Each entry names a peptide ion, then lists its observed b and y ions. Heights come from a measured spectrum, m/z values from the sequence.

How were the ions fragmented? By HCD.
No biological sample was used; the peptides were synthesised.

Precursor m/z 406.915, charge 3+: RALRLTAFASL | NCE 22
132.102, 20 "y1"; 219.134, 15 "y2"; 290.171, 1 "y3"; 391.753, 3 "b7(2+)"; 465.288, 14 "b8(2+)"; 500.806, 65 "b9(2+)"
544.322, 100 "b10(2+)"

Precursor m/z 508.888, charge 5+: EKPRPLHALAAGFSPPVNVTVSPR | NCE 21
175.119, 2 "y1"; 180.106, 1 "y3(2+)"; 229.640, 6 "y4(2+)"; 272.172, 6 "y2"; 280.164, 10 "y5(2+)"; 304.679, 4 "b5(2+)"
329.698, 7 "y6(2+)"; 348.210, 1 "b9(3+)"; 359.204, 45 "y3"; 371.889, 5 "b10(3+)"; 386.719, 4 "y7(2+)"; 395.568, 6 "b11(3+)"
414.575, 9 "b12(3+)"; 429.751, 2 "b7(2+)"; 436.253, 1 "y8(2+)"; 458.272, 77 "y4"; 463.598, 5 "b13(3+)"; 465.269, 6 "b8(2+)"
484.780, 12 "y9(2+)"; 492.609, 46 "b14(3+)"; 511.299, 1 "b4"; 521.811, 9 "b9(2+)"; 524.960, 17 "b15(3+)"; 533.306, 81 "y10(2+)"
557.330, 24 "b10(2+)"; 559.320, 100 "y5"; 576.822, 16 "y11(2+)"; 590.333, 12 "b17(3+)"; 592.849, 16 "b11(2+)"; 607.332, 1 "y18(3+)"
608.352, 7 "b5"; 621.359, 68 "b12(2+)"; 628.348, 23 "b18(3+)"; 650.356, 3 "y12(2+)"; 658.388, 16 "y6"; 661.371, 11 "b19(3+)"
677.378, 3 "y20(3+)"; 678.867, 2 "y13(2+)"; 694.893, 54 "b13(2+)"; 695.053, 4 "b20(3+)"; 714.386, 4 "y14(2+)"; 729.411, 49 "y21(3+)"
738.410, 61 "b14(2+)"; 772.431, 27 "y7"; 786.936, 4 "b15(2+)"; 871.500, 3 "y8"; 884.996, 10 "b17(2+)"; 942.018, 9 "b18(2+)"
968.552, 5 "y9"; 1065.605, 1 "y10"

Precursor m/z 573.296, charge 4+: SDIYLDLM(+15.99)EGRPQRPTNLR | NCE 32
175.119, 4 "y1"; 203.066, 12 "b2"; 316.150, 12 "b3"; 398.899, 2 "y10(3+)"; 441.913, 1 "y11(3+)"; 479.214, 2 "b4"
490.925, 1 "y12(3+)"; 491.283, 4 "y8(2+)"; 528.619, 18 "y13(3+)"; 566.962, 28 "y14(3+)"; 597.844, 3 "y10(2+)"; 600.346, 4 "y5"
604.656, 61 "y15(3+)"; 659.011, 100 "y16(3+)"; 696.705, 21 "y17(3+)"; 735.048, 5 "y18(3+)"

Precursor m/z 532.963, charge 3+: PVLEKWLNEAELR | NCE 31
175.119, 14 "y1"; 197.128, 73 "b2"; 209.126, 1 "y3(2+)"; 244.645, 1 "y4(2+)"; 288.203, 45 "y2"; 309.166, 1 "y5(2+)"
310.213, 10 "b3"; 366.188, 1 "y6(2+)"; 377.218, 6 "b6(2+)"; 417.246, 16 "y3"; 422.730, 1 "y7(2+)"; 433.760, 7 "b7(2+)"
439.255, 8 "b4"; 488.283, 41 "y4"; 490.782, 1 "b8(2+)"; 515.769, 2 "y8(2+)"; 555.303, 2 "b9(2+)"; 567.350, 5 "b5"
579.817, 59 "y9(2+)"; 590.822, 1 "b10(2+)"; 617.325, 34 "y5"; 644.338, 26 "y10(2+)"; 655.343, 1 "b11(2+)"; 700.880, 100 "y11(2+)"
711.885, 1 "b12(2+)"; 731.368, 63 "y6"; 750.414, 47 "y12(2+)"; 753.429, 5 "b6"; 844.452, 43 "y7"; 866.513, 3 "b7"
980.556, 1 "b8"; 1030.532, 48 "y8"; 1158.627, 7 "y9"; 1287.669, 3 "y10"

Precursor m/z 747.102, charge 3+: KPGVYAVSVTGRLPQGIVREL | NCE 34
132.102, 3 "y1"; 209.126, 11 "y3(2+)"; 226.155, 32 "b2"; 283.176, 5 "b3"; 382.245, 12 "b4"; 456.269, 5 "y8(2+)"
501.785, 1 "b10(2+)"; 516.314, 2 "y4"; 545.308, 3 "b5"; 590.862, 2 "y10(2+)"; 608.346, 5 "b12(2+)"; 616.345, 5 "b6"
619.372, 5 "y11(2+)"; 629.398, 1 "y5"; 664.888, 1 "b13(2+)"; 669.896, 9 "y12(2+)"; 686.420, 5 "y6"; 715.414, 3 "b7"
719.430, 8 "y13(2+)"; 762.946, 43 "y14(2+)"; 777.444, 2 "b15(2+)"; 802.446, 1 "b8"; 805.954, 2 "b16(2+)"; 812.481, 36 "y15(2+)"
814.478, 2 "y7"; 847.999, 46 "y16(2+)"; 862.496, 3 "b17(2+)"; 901.514, 1 "b9"; 911.531, 19 "y8"; 912.031, 2 "b18(2+)"
929.531, 73 "y17(2+)"; 979.065, 18 "y18(2+)"; 1007.576, 60 "y19(2+)"; 1024.615, 6 "y9"; 1056.102, 100 "y20(2+)"

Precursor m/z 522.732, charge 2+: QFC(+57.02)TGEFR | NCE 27
175.119, 9 "y1"; 276.134, 20 "b2"; 305.153, 2 "y5(2+)"; 322.187, 48 "y2"; 385.169, 36 "y6(2+)"; 436.165, 6 "b3"
451.230, 12 "y3"; 458.703, 5 "y7(2+)"; 508.251, 89 "y4"; 609.299, 100 "y5"; 769.330, 94 "y6"; 916.398, 13 "y7"

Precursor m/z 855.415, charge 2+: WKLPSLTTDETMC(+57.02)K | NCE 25
147.113, 3 "y1"; 307.143, 4 "y2"; 315.182, 42 "b2"; 428.266, 64 "b3"; 539.232, 3 "y4"; 612.350, 2 "b5"
641.786, 5 "y11(2+)"; 668.274, 6 "y5"; 698.328, 12 "y12(2+)"; 725.434, 4 "b6"; 762.376, 6 "y13(2+)"; 783.301, 3 "y6"
884.349, 3 "y7"; 985.396, 7 "y8"; 1098.481, 3 "y9"; 1171.599, 2 "b10"; 1185.513, 4 "y10"; 1282.565, 100 "y11"
1395.649, 38 "y12"